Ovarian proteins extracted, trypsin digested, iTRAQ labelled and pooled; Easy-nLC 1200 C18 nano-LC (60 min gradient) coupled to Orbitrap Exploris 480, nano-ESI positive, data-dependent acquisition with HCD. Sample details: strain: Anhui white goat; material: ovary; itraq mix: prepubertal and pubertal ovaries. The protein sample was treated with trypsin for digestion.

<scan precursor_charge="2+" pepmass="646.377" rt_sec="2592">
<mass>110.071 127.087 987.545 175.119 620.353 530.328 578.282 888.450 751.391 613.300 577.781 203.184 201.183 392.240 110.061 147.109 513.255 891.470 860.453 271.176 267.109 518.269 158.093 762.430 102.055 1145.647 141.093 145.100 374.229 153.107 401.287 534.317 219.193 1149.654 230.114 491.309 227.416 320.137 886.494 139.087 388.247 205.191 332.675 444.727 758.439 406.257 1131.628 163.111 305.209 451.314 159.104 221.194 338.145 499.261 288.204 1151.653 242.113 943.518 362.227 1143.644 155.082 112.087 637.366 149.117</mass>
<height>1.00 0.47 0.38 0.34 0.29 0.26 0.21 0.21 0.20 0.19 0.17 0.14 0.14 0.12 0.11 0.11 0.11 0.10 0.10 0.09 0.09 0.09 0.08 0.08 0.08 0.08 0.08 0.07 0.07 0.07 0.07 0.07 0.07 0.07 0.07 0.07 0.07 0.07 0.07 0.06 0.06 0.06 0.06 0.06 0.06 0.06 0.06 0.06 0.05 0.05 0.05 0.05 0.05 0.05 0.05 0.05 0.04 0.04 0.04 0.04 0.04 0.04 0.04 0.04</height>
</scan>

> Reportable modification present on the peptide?
Yes, this peptide has an iTRAQ 8-plex tag on the N-terminus.

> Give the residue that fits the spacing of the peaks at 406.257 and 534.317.
Observed difference: 128.060. Matching residue: glutamine (Q). Residue mass: 128.059.

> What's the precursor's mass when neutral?
1290.739 Da, obtained as 2 × (m/z − 1.00728).

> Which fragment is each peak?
{"y1+": 175.119, "y2+": 288.204, "y3+": 401.287, "y4+": 530.328, "y6+": 758.439, "y7+": 886.494, "b1+": 406.257, "b2+": 534.317, "b4+": 762.430, "b5+": 891.470, "y1-NH3+": 158.093, "y2-NH3+": 271.176, "parent-H2O++": 637.366, "imm. E": 102.055, "imm. R-NH3": 112.087}

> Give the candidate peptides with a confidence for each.
[iTRAQ8plex]-TQIDELLR (confidence 99%)

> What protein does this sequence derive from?
TATA element modulatory factor 1 (TMF1, A0A452ECJ0), residues 1078 to 1085; the same sequence is also encoded elsewhere (other genes: 2).